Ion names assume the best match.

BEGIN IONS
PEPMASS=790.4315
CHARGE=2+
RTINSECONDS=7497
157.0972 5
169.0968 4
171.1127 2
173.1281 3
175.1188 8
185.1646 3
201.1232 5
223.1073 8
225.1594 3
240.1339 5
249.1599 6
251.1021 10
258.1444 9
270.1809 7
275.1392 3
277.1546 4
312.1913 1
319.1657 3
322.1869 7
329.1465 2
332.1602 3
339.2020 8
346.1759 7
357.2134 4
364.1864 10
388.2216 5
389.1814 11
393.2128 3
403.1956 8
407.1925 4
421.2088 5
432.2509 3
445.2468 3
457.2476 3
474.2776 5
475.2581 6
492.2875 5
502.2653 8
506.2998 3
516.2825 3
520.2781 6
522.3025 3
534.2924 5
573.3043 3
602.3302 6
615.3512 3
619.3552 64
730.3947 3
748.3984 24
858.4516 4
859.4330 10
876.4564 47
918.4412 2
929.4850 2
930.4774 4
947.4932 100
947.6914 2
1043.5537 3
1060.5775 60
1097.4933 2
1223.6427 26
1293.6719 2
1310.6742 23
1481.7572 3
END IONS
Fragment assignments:
175.1188: y1
322.1869: y2
522.3025: y4
619.3552: y5
748.3984: y6
876.4564: y7
947.4932: y8
1060.5775: y9
1223.6427: y10
1310.6742: y11
157.0972: b2
270.1809: b3
357.2134: b4
520.2781: b5
602.3302: y5-NH3
730.3947: y6-H2O
858.4516: y7-H2O
859.4330: y7-NH3
929.4850: y8-H2O
1043.5537: y9-NH3
339.2020: b4-H2O
502.2653: b5-H2O
615.3512: b6-H2O
171.1127: GL internal
173.1281: LS-CO internal
201.1232: LS internal
223.1073: SY-CO internal
240.1339: GLS-H2O internal
249.1599: YL-CO internal
251.1021: SY internal
258.1444: GLS internal
277.1546: YL internal
329.1465: AQE internal
346.1759: LSY-H2O internal
364.1864: LSY internal
421.2088: GLSY internal
445.2468: PSIF internal
Proposed peptide: VGLSYLAQEPSIFR 99%
Modified residues: none
Calculated mass: 1578.8406 Da
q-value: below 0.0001
Order not fixed by the main ion series: V1-G2, S11-I12

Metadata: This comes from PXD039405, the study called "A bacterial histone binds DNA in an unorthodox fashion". Sample conditions: organism: Bdellovibrio bacteriovorus; material: cells; extract: whole cell extract; method: Q Exactive, HCD, 120 min gradient. Enzyme used for proteolysis: trypsin. Fragmentation | HCD.